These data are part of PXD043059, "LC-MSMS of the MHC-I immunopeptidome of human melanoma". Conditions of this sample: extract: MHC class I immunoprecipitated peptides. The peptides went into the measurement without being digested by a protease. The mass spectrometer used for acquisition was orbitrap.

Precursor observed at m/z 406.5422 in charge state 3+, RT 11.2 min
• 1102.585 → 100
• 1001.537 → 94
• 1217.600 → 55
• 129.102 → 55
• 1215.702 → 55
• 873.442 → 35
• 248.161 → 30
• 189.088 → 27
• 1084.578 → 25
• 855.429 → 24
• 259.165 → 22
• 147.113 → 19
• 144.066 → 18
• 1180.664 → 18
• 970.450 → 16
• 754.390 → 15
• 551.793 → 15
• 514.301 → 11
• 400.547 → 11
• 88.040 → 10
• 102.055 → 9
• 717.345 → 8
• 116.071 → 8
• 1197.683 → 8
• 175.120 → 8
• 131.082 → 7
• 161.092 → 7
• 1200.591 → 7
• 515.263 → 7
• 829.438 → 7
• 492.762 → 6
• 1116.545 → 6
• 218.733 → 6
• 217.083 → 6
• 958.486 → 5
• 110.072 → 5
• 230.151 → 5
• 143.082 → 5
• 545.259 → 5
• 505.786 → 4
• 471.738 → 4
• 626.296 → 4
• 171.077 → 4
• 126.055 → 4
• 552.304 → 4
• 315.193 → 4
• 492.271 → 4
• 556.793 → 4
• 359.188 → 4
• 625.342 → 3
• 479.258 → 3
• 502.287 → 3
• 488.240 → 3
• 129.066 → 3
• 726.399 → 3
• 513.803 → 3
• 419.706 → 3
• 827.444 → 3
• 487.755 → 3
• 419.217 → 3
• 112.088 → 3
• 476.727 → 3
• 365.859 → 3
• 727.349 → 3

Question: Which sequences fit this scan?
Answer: DTKRPNEETK
Confidence in the match: 99%
Alternative assignments: none in contention

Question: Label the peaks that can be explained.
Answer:
| m/z | ion |
|---|---|
| 88.04 | a1 |
| 102.06 | imm E |
| 112.09 | imm R-17 |
| 116.07 | y2-17^2+ |
| 129.10 | y1-18 |
| 147.11 | y1 |
| 189.09 | a2 |
| 217.08 | b2 |
| 230.15 | y2-18 |
| 248.16 | y2 |
| 476.73 | b8-18^2+ |
| 488.24 | y4-18 |
| 492.27 | y8-18^2+ |
| 492.76 | y8-17^2+ |
| 551.79 | y9^2+ |
| 717.35 | y6 |
| 855.43 | y7-18 |
| 873.44 | y7 |
| 970.45 | b8 |
| 1001.54 | y8 |
| 1084.58 | y9-18 |
| 1102.59 | y9 |

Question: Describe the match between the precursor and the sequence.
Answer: 0.0 ppm, based on a calculated m/z of 406.5422.

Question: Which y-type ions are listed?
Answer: y1, y2, y6, y7, y8 and y9.

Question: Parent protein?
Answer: E3 ubiquitin-protein ligase RBBP6 (RBBP6, Q7Z6E9), residues 1550 to 1559.